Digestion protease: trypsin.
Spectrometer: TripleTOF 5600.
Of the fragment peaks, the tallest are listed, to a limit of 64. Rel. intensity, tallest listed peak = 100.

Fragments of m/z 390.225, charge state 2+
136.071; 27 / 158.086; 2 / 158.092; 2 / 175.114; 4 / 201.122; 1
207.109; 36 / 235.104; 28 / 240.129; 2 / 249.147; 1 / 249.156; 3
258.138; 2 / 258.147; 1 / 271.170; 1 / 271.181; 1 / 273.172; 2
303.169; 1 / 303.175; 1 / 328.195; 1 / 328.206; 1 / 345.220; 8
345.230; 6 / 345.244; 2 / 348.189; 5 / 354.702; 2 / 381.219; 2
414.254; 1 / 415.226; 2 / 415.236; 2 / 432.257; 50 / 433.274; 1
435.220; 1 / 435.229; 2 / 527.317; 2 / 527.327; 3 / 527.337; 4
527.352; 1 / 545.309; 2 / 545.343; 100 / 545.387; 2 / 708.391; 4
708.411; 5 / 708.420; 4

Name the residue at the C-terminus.
Arginine, symbol R.

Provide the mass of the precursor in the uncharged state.
Subtract 1.00728 from the m/z and multiply the result by 2: 778.435 Da.

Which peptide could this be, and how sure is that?
AYLSGLR
Estimated confidence: firm
Alternatives: -

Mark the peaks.
158.092 [y1-17]; 201.122 [internal LS]; 207.109 [a2]; 235.104 [b2]; 271.181 [y2-17]; 273.172 [y5^2]; 328.195 [y3-17]; 345.220 [y3]; 348.189 [b3]; 354.702 [y6^2]; 381.219 [precursor-18^2]; 414.254 [y4-18]; 415.226 [y4-17]; 432.257 [y4]; 435.220 [b4]; 527.327 [y5-18]; 545.343 [y5]; 708.411 [y6]